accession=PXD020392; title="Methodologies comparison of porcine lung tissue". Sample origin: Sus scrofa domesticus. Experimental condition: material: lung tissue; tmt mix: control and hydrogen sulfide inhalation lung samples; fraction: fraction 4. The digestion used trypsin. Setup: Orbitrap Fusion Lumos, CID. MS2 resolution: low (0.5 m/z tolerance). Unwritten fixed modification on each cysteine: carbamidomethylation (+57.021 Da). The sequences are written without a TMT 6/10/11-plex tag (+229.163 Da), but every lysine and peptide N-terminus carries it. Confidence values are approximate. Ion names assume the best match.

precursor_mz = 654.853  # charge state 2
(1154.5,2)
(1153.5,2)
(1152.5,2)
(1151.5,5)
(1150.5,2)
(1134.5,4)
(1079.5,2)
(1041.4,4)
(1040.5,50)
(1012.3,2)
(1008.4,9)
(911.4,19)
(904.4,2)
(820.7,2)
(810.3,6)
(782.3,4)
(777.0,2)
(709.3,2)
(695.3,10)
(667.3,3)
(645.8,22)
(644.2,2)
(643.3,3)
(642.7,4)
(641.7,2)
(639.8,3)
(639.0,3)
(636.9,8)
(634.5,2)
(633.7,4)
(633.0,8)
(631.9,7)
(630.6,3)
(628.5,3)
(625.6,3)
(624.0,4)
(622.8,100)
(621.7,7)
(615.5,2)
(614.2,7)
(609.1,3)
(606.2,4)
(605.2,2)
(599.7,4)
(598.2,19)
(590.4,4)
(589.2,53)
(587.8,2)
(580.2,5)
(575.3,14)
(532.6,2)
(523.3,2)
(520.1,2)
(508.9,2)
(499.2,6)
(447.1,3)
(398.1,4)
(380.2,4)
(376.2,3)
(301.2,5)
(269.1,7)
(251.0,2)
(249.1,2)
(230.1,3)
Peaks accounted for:
* 269.1 = y2+
* 614.2 = y5+
* 810.3 = y7+
* 1008.4 = y9+
* 301.2 = b1+
* 499.2 = b3+
* 695.3 = b5+
* 782.3 = b6+
* 1040.5 = b8+
* 589.2 = b9++
* 251.0 = y2-H2O+
* 911.4 = b7+ or y8+
* 645.8 = precursor-H2O++
* 1041.4 = b8+ iso1
Best candidate: APTPVSEEHL (confidence 99%)
Modified residues: only the fixed ones; Formula: C55[13C]4H94N13[15N]O19; Calculated mass: 1307.6924 Da; Explained intensity: 42%; Cleavages seen: 6 of 9; Precursor neutral mass: 1307.691 Da; Order not fixed by the main ion series: P2-T3, P4-V5